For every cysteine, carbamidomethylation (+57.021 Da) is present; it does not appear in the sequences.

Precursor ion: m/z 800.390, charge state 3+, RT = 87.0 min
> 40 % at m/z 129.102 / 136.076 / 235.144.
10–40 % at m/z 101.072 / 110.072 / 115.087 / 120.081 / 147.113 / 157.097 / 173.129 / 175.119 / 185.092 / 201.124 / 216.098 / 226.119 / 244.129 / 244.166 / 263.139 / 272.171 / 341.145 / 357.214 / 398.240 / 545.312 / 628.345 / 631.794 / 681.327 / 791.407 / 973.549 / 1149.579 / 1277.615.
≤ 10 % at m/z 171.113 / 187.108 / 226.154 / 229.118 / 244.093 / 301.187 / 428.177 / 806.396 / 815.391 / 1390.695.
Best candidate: YVSPQDVTTMQTCNTKFPGPK (0.90)
Modified residues: only the fixed ones
Elemental formula: C104H163N27O34S2
Monoisotopic mass: 2398.1297 Da
Share of listed intensity explained: 53%
Backbone bonds with an ion: 7 of 20
Organism: Homo sapiens
Fragment assignments: 147.11 = y1 | 244.17 = y2 | 301.19 = y3 | 398.24 = y4 | 545.31 = y5 | 1149.58 = y10 | 263.14 = b2 | 129.10 = y1-H2O | 226.15 = y2-H2O | 235.14 = a2 | 341.15 = PQD internal | 428.18 = SPQD internal | 101.07 = immonium Q | 120.08 = immonium F | 136.08 = immonium Y

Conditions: The analysed material came from Homo sapiens. Sample details: material: peripheral blood mononuclear cells; treatment: inflammatory stimulation plus dexamethasone; extract: nuclear proteins; method: Q Exactive LC-MS/MS. Enzyme: trypsin. The technique used to fragment the peptides was HCD.